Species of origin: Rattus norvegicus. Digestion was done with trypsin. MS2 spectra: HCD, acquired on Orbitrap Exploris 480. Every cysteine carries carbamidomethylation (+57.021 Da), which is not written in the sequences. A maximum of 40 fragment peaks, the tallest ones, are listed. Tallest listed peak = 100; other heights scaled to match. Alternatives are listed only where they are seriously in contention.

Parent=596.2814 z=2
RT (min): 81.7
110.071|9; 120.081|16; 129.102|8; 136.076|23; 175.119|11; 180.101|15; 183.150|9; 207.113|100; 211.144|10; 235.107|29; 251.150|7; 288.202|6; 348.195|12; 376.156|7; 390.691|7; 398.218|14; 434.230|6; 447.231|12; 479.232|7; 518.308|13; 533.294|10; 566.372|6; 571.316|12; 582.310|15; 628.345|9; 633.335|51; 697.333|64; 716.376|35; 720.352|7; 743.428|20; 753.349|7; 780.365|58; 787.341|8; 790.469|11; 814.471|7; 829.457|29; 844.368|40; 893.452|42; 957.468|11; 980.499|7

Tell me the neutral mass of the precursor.
The neutral mass is 1190.548 Da, from (m/z − 1.00728) × 2.

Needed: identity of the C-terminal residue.
That is arginine (R).

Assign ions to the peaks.
175.12  y1
288.20  y2
582.31  y4
697.33  y5
844.37  y6
957.47  y7
479.23  y7++
235.11  b2
348.20  b3
518.31  y4-CH4SO
633.34  y5-CH4SO
780.37  y6-CH4SO
893.45  y7-CH4SO
447.23  y7-CH4SO++
207.11  a2
376.16  LM[Oxidation]D internal
120.08  imm F

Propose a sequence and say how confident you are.
  SFLM[Oxidation]DFM[Oxidation]LR - 0.99

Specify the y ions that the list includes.
y1, y2, y4, y5, y6 and y7.

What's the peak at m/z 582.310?
The peak at m/z 582.310 belongs to y4, i.e. the last 4 residues (FMLR), charge 1+.

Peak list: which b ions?
b2 and b3.

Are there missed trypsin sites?
No.